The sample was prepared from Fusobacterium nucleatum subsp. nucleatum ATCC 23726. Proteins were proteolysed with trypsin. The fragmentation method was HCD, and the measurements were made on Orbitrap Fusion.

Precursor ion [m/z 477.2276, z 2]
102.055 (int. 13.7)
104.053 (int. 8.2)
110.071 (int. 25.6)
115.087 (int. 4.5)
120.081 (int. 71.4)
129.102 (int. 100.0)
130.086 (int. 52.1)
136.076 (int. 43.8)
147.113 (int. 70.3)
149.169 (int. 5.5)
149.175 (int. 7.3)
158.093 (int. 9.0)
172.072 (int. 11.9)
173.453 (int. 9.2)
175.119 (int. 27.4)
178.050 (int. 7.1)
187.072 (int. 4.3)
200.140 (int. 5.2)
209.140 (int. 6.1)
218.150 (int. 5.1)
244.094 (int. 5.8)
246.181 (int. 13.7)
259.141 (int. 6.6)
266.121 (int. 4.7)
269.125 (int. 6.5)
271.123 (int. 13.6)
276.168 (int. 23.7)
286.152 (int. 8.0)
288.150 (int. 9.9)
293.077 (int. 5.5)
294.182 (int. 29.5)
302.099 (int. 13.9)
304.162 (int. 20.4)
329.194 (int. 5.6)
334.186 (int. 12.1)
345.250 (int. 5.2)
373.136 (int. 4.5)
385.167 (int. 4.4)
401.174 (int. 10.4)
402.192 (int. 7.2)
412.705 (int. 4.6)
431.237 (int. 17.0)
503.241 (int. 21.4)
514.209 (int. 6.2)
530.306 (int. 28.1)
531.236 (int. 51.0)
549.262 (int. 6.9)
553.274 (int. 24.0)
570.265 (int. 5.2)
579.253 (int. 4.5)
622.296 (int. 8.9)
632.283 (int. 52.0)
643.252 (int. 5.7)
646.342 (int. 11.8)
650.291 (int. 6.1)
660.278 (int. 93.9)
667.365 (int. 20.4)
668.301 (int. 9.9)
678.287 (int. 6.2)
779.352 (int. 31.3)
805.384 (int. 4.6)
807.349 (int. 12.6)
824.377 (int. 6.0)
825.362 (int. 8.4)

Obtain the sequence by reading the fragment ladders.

The precursor at m/z 477.2276, charge 2+, has a neutral mass of 952.441 Da.

b series, N-terminal residue first, counted from a proton (1.007):
b2 288.150: +287.143 = a mass that would fit M + R, or T + W
b3 402.192: +114.042 = N
b4 531.236: +129.044 = E
b5 660.278: +129.042 = E
b6 807.349: +147.071 = F
End of the b ladder to MH+ - H2O: 128.09 = K

That gives <gap 287.143>NEEFK; these steps do not settle the rest.

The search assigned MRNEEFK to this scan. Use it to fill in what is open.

The gap of 287.143 is MR, calculated 287.142.
Total: 952.444 Da calculated, 952.441 Da from the precursor.

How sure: high
Peak annotations: 129.102 is y_1-H2O | 660.278 is b_5 | 120.081 is Imm-F | 147.113 is y_1 | 130.086 is y_1-NH3 | 632.283 is a_5 | 531.236 is b_4 | 779.352 is a_6 | 294.182 is y_2 | 503.241 is a_4 | 102.055 is Imm-E | 271.123 is b_2-NH3 | 807.349 is b_6 | 288.150 is b_2 | 104.053 is Imm-M | 402.192 is b_3 | 514.209 is b_4-NH3 | 643.252 is b_5-NH3 | 266.121 is b_4(2+) | 805.384 is y_6-NH3 | 373.136 is int. NEE | 385.167 is b_3-NH3